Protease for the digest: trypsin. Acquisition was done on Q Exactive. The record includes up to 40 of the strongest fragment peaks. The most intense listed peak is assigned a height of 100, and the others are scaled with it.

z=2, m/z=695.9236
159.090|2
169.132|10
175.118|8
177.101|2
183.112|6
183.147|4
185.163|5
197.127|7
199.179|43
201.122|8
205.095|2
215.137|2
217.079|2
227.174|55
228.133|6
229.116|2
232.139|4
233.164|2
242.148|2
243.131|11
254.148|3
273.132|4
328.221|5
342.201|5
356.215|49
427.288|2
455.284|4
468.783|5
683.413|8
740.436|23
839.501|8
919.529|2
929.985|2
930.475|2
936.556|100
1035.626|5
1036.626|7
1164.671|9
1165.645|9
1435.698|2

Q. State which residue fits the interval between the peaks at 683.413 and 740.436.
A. The spacing comes out at 57.023. That corresponds to glycine (G), residue mass 57.021.

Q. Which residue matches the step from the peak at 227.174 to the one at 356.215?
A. The spacing of 129.041 matches glutamate (E), whose residue mass is 129.043.

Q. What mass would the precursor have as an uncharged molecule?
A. 1389.833 Da, calculated as (m/z − 1.00728) × 2.

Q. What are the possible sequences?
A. ILEVPVGPQLLGR [99%]

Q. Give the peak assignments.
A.
175.118 y1
232.139 y2
683.413 y6
740.436 y7
839.501 y8
936.556 y9
468.783 y9²⁺
1035.626 y10
1164.671 y11
227.174 b2
356.215 b3
455.284 b4
919.529 y9-NH3
199.179 a2
328.221 a3
427.288 a4
169.132 int. VP-CO
197.127 int. VP
201.122 int. EV-CO
215.137 int. LE-CO
229.116 int. EV
242.148 int. QL
243.131 int. LE
254.148 int. PVG
342.201 int. LEV
1036.626 y10 13C

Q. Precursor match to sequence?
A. With a calculated m/z of 695.9245, the error comes to -1.2 ppm.

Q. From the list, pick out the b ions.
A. b2, b3 and b4.